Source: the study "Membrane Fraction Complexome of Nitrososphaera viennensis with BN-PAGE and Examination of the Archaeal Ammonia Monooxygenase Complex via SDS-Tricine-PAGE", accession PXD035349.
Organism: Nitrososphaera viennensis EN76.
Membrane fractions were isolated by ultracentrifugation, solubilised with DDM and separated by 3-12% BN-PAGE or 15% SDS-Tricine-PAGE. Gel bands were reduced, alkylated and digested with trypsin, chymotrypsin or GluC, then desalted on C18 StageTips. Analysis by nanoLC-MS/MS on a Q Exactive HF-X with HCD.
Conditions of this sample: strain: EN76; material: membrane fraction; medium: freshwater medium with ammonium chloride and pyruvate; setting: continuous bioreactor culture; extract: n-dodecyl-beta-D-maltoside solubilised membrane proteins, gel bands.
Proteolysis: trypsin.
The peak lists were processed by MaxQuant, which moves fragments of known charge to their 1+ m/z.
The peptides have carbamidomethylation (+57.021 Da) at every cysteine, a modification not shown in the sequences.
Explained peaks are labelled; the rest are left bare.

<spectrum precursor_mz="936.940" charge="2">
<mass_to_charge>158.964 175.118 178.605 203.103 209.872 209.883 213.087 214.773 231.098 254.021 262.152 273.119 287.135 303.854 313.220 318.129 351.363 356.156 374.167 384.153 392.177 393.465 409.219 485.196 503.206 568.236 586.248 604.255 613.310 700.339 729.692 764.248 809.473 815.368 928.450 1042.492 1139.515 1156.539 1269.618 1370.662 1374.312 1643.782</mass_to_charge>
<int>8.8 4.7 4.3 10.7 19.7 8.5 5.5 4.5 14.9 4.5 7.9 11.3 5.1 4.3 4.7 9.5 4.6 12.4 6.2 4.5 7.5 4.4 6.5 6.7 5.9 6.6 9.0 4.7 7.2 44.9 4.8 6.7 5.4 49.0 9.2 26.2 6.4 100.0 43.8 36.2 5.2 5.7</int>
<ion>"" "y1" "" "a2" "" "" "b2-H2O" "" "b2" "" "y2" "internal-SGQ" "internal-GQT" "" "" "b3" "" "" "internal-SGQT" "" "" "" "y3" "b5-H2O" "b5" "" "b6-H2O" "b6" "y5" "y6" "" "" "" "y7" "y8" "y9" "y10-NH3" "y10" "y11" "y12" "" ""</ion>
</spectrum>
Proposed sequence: TESGQTINNIDSGFFSR
Estimated confidence: very strong
Modified residues: none
Chemical formula: C79H121N23O30
Cleavages seen: 13 of 16
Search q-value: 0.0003
Source protein: Blue (type 1) copper domain-containing protein (NVIE_024190, A0A060HJE2)
Measured neutral mass: 1871.865 Da